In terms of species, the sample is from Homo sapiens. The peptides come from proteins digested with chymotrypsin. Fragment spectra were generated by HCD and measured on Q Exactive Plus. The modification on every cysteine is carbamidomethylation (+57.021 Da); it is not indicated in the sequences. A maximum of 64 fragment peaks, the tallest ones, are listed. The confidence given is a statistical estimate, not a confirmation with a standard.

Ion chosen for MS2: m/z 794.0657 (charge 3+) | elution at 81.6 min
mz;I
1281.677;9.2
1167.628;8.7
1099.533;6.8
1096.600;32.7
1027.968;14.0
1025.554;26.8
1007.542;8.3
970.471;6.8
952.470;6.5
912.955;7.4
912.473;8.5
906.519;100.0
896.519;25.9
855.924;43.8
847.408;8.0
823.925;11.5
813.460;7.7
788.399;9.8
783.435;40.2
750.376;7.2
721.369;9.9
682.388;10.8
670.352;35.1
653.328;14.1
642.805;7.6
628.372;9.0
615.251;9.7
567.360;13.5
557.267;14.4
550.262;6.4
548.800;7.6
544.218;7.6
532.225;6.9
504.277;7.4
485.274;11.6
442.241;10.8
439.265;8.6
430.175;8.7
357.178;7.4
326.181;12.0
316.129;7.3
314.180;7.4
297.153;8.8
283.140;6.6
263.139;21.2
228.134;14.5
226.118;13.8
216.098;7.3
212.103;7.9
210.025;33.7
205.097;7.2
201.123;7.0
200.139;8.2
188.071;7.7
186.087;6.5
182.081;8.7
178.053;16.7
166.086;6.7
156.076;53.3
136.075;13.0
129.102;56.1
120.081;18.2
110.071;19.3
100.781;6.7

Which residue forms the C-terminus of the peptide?
Histidine, written H.

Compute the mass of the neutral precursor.
With 1.00728 as the proton mass, (m/z − 1.00728) × 3 = 2379.175 Da.

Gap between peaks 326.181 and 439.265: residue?
Taking the difference yields 113.084, in agreement with leucine or isoleucine (L/I), residue mass 113.084.

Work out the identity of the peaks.
y1 = 156.076, y3 = 326.181, y4 = 439.265, y5 = 567.360, y6 = 682.388, y7 = 783.435, y8 = 896.519, y9 = 1025.554, y10 = 1096.600, y10(2+) = 548.800, y11 = 1167.628, y12 = 1281.677, y14(2+) = 750.376, y16(2+) = 855.924, y17(2+) = 912.473, b2 = 186.087, b3 = 314.180, b4 = 442.241, b5 = 557.267, b6 = 670.352, b9 = 952.470, b10 = 1099.533, b10(2+) = 550.262, b12(2+) = 642.805, y9-18 = 1007.542, y9-18(2+) = 504.277, y16-64(2+) = 823.925, y16-17(2+) = 847.408, b3-17 = 297.153, b6-17 = 653.328, precursor-17(3+) = 788.399, PN internal = 212.103, PNA internal = 283.140, QDL internal = 357.178, PNAM[Oxidation] internal = 430.175, KQDL internal = 485.274, PNAM[Oxidation]N internal = 544.218, PNAM[Oxidation]NA internal = 615.251, imm H = 110.071

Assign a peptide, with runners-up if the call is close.
ANKQDLPNAM[Oxidation]NAAEITDKLGLH
Conf.: near certain